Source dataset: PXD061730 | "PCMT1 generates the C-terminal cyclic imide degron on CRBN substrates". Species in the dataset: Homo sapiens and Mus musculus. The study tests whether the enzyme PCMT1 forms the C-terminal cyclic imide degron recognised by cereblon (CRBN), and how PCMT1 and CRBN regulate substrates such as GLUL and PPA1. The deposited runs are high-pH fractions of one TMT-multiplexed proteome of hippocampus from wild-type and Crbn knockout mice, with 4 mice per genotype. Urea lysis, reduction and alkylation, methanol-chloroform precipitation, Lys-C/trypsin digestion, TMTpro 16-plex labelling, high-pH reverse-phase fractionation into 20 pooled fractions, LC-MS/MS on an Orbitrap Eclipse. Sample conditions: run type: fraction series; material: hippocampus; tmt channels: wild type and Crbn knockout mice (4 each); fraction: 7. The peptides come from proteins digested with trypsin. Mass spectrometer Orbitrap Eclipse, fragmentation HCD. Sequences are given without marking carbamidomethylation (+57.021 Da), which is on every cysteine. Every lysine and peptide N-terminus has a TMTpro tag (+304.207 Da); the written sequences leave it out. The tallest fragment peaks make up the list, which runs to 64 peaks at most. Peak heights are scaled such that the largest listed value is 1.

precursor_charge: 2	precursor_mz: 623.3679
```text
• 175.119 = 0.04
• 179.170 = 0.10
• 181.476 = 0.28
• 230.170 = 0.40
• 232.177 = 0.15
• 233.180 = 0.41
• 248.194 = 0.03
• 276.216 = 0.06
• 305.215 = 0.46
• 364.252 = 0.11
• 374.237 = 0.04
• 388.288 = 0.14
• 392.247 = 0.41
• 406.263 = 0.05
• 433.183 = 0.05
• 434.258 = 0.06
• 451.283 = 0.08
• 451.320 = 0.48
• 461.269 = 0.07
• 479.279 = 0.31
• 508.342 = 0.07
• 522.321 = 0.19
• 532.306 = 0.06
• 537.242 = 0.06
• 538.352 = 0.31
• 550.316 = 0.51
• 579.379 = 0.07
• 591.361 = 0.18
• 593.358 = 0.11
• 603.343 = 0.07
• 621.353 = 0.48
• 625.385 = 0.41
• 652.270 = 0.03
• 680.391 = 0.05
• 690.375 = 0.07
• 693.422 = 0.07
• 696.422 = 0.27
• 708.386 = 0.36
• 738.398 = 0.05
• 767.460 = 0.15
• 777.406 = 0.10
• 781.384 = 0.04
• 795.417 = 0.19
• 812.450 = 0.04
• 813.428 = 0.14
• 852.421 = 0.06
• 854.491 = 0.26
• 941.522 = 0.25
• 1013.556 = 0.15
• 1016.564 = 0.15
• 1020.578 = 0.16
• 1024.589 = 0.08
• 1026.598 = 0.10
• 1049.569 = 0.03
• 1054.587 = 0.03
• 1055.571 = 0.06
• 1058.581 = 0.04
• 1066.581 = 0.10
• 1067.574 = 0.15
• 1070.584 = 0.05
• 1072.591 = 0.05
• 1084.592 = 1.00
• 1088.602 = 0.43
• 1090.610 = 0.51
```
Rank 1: SSTSAGK
Match confidence: near certain
Competing matches: none found
Modified residues: only the fixed ones
Elemental formula: C40[13C]14H94N10[15N]4O18
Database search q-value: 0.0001
Neutral mass: 1244.721 Da
Residues the ladder does not order: T3-S4
Annotated peaks: intact tag = 305.22, a1 = 364.25, b1 = 392.25, a2 = 451.28, y1 = 451.32, b2-H2O = 461.27, b2 = 479.28, y2 = 508.34, y3 = 579.38, b5 = 738.40, y5 = 767.46, b6-H2O = 777.41, b6 = 795.42, y6 = 854.49